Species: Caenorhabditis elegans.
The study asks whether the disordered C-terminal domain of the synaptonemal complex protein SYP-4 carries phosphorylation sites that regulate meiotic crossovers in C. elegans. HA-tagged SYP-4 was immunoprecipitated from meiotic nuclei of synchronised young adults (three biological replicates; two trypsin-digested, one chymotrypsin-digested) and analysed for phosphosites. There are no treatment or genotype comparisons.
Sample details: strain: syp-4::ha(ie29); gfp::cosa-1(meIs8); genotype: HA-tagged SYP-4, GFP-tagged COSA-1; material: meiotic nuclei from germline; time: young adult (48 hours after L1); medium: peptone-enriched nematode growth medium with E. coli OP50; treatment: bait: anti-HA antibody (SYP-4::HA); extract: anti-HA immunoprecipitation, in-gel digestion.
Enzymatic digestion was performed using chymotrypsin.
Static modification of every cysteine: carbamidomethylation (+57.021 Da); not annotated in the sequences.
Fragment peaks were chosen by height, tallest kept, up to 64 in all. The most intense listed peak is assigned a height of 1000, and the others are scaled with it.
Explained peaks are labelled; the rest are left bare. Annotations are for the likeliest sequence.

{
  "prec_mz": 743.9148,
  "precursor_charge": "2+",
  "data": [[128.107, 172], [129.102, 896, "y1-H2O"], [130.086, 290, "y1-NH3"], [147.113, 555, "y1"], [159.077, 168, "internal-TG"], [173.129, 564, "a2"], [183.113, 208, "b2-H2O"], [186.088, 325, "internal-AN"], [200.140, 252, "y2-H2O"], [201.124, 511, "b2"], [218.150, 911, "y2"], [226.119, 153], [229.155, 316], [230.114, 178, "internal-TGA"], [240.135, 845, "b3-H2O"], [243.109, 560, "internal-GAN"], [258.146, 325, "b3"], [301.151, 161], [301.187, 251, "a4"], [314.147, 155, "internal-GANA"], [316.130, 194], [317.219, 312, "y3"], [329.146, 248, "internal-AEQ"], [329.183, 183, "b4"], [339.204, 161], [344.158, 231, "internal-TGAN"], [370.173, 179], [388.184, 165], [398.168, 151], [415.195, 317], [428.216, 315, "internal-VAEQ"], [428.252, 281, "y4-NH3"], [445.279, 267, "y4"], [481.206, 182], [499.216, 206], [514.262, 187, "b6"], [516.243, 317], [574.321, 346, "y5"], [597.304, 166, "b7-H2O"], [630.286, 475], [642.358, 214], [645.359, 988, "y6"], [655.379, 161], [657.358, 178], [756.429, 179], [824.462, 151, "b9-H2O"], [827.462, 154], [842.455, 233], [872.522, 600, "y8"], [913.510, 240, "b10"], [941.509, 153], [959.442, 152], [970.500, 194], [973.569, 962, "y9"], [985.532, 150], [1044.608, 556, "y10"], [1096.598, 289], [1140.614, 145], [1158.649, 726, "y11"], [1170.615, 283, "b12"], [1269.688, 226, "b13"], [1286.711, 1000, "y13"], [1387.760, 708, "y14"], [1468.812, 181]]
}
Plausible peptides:
1. VTGANATKVAEQVAK	99%
Modifications: none; Molecular formula: C63H111N19O22; Theoretical neutral mass: 1485.8151 Da; Precursor error: -0.0 ppm; Backbone bonds with an ion: 13 of 14; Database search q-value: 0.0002; Source protein: Probable electron transfer flavoprotein subunit alpha, mitochondrial (F27D4.1, Q93615); Location: 56-70; Organism: Caenorhabditis elegans; Neutral mass: 1485.815 Da